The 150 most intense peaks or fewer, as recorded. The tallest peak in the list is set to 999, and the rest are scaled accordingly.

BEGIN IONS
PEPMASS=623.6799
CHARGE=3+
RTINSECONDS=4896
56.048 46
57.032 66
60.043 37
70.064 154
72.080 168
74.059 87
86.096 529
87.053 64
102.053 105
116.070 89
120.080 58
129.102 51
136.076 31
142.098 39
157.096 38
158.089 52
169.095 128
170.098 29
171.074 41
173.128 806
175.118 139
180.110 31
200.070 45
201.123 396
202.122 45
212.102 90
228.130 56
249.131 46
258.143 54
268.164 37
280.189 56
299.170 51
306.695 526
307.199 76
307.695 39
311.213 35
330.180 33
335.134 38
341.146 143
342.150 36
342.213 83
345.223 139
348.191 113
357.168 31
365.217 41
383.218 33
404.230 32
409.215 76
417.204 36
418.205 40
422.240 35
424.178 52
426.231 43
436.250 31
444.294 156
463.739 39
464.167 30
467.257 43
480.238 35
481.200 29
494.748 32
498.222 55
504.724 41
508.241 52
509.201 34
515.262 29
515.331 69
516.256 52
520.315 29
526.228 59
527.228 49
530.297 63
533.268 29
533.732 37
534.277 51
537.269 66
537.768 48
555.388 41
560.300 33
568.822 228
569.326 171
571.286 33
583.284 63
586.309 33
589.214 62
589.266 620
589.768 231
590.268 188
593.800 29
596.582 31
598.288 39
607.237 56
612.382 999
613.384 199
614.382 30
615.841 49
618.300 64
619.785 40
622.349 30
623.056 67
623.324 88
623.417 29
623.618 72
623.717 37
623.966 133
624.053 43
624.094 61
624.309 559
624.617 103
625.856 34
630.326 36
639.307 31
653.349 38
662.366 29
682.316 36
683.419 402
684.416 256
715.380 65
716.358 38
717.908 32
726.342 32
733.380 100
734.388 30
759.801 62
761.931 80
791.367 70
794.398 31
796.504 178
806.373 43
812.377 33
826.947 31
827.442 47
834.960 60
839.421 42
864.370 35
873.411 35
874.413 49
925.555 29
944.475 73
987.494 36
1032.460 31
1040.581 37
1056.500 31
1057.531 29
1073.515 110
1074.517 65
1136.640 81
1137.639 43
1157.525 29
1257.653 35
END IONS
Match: TVFSLGQPNEIAPAVAVR
Est. probability: 99%
PTMs: none
Precursor error: +1.2 ppm
Matched intensity: 54%
Cleavages seen: 12 of 17
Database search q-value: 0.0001
Taxon: Haloferax mediterranei
Ions assigned: y1 (175.118), y3 (345.223), y4 (444.294), y5 (515.331), y6 (612.382), y6²⁺ (306.695), y7 (683.419), y7²⁺ (342.213), y8 (796.504), y9 (925.555), y11 (1136.640), y11²⁺ (568.822), y14²⁺ (717.908), y16²⁺ (834.960), b2 (201.123), b3 (348.191), b7 (733.380), b9 (944.475), b10 (1073.515), b12 (1257.653), y1-NH3 (158.089), y11-NH3²⁺ (560.300), b3-H2O (330.180), b5-H2O (530.297), b7-H2O (715.380), b7-NH3 (716.358), b10-NH3 (1056.500), a1 (74.059), a2 (173.128), int(AP) (169.095), int(PN) (212.102), int(SLG) (258.143), int(PAV) (268.164), int(LGQ) (299.170), int(PNE) (341.146), imm(S) (60.043), imm(P) (70.064), imm(V) (72.080), imm(L/I) (86.096), imm(F) (120.080), int(AP) isotope (170.098), y6²⁺ isotope (307.199), int(PNE) isotope (342.150), y11²⁺ isotope (569.326), y6 isotope (613.384), y6 2nd isotope (614.382), b7 isotope (734.388), b10 isotope (1074.517), y11 isotope (1137.639)

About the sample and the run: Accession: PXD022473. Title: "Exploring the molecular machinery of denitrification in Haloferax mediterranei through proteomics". The analysed material came from Haloferax mediterranei ATCC 33500. Experimental condition: strain: R-4 (ATCC 33500); material: membrane fraction (detergent micelles); genotype: wild type; treatment: anaerobic with 50 mM nitrate (denitrifying); time: 6 days anaerobic incubation; medium: 20% salt water with 0.5% yeast extract; extract: Triton X-100 solubilised membrane proteins; method: reversed-phase peptide LC, positive ESI QTOF, Auto MS/MS. Proteolytic enzyme: trypsin. Fragmented by CID.